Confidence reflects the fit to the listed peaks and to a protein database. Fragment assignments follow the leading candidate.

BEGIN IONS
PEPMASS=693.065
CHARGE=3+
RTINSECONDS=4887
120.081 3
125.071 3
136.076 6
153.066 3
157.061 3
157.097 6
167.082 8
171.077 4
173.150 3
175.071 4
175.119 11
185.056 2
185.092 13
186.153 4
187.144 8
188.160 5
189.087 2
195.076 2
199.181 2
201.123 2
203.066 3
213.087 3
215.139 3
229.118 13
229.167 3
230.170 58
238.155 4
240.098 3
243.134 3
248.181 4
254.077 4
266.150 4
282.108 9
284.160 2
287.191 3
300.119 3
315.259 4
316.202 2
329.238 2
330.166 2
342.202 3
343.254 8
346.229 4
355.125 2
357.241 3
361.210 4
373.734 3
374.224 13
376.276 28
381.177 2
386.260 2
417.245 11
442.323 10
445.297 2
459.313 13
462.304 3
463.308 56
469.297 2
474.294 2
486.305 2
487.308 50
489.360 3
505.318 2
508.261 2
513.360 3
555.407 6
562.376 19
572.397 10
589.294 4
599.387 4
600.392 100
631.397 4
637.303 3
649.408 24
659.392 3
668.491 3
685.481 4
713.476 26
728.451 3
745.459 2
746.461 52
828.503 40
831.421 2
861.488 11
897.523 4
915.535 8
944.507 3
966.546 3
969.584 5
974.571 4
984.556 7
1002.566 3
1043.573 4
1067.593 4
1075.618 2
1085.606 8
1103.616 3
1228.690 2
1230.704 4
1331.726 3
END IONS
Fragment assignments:
376.276 → y1+
463.308 → y2+
562.376 → y3+
649.408 → y4+
746.461 → y5+
373.734 → y5++
861.488 → y6+
974.571 → y7+
1075.618 → y8+
287.191 → b1+
374.224 → b2+
487.308 → b3+
600.392 → b4+
713.476 → b5+
828.503 → b6+
915.535 → b7+
1002.566 → b8+
1103.616 → b9+
1331.726 → b11+
445.297 → y2-H2O+
631.397 → y4-H2O+
316.202 → y4-H2O++
728.451 → y5-H2O+
469.297 → b3-H2O+
897.523 → b7-H2O+
984.556 → b8-H2O+
1085.606 → b9-H2O+
346.229 → a2+
459.313 → a3+
572.397 → a4+
685.481 → a5+
157.061 → internal SS-H2O
157.097 → internal PS-CO
167.082 → internal PS-H2O
171.077 → internal ST-H2O
175.071 → internal SS
185.056 → internal DS-H2O
185.092 → internal PS
187.144 → internal TI-CO
189.087 → internal ST
201.123 → internal SL
203.066 → internal DS
213.087 → internal DP
215.139 → internal TI
229.118 → internal ID
266.150 → internal PSV-H2O
282.108 → internal DPS-H2O
284.160 → internal PSV
300.119 → internal DPS
330.166 → internal TID
342.202 → internal LID
230.170 → intact tag
Top candidate: [TMT6plex]-GSLLIDSSTIDPSVSK[TMT6plex]
Certainty: 99%
Close rivals: n/a
PTMs: a TMT 6/10/11-plex tag on the N-terminus and a TMT 6/10/11-plex tag on K16
Elemental formula: C85[13C]8H159N19[15N]2O31
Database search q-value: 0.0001
Protein match: 3-hydroxyisobutyrate dehydrogenase, mitochondrial (Hibadh, Q99L13)
Species: Mus musculus
Neutral mass: 2076.173 Da
Residues whose order the peaks leave open: none

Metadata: The sample was prepared from Mus musculus. Conditions of this sample: material: liver. Proteins were proteolysed with trypsin. Instrument for these spectra: Q Exactive HF.